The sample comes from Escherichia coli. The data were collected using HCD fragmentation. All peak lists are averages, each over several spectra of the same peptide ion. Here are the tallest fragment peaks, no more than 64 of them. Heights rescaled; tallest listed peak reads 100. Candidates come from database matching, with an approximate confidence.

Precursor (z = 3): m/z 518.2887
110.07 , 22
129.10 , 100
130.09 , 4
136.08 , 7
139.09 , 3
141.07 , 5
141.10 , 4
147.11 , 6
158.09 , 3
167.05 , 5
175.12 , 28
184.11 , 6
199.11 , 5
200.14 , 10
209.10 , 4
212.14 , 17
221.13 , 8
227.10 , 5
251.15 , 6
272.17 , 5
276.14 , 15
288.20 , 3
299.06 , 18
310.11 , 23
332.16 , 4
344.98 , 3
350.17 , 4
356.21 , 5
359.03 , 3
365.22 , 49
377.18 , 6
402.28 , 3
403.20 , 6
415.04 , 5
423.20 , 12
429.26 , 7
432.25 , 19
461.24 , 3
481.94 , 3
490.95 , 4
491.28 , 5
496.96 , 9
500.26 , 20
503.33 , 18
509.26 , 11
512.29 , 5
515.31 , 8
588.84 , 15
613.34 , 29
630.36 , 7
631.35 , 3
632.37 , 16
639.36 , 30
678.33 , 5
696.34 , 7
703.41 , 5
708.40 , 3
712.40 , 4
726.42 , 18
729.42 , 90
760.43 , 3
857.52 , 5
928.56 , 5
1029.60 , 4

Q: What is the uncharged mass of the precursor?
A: Computed: 1551.844 Da. Method: (m/z − 1.00728) × 3.

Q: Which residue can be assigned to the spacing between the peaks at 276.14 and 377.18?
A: Gap 101.04: threonine (T), residue mass 101.05.

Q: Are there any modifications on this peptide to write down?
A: Yes, it carries oxidation on M1.

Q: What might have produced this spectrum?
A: M[Oxidation]KTFTAKPETVKR
Confidence: 0.99
Lower-ranked matches: none in contention

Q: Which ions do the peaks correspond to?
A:
175.12	y1
402.28	y3
503.33	y4
632.37	y5
729.42	y6
365.22	y6++
857.52	y7
429.26	y7++
928.56	y8
1029.60	y9
515.31	y9++
588.84	y10++
639.36	y11++
703.41	y12++
276.14	b2
377.18	b3
696.34	b6
461.24	b8++
158.09	y1-NH3
712.40	y6-NH3
356.21	y6-H2O++
630.36	y11-H2O++
212.14	b2-CH4SO
678.33	b6-H2O
760.43	b7-CH4SO
496.96	precursor-CH4SO+++
512.29	precursor-H2O+++
199.11	internal PE-CO
200.14	internal AK
227.10	internal PE
332.16	internal TFT-H2O
350.17	internal TFT

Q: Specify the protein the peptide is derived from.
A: Large ribosomal subunit protein uL13 (rplM, P0AA10), residues 1 to 13.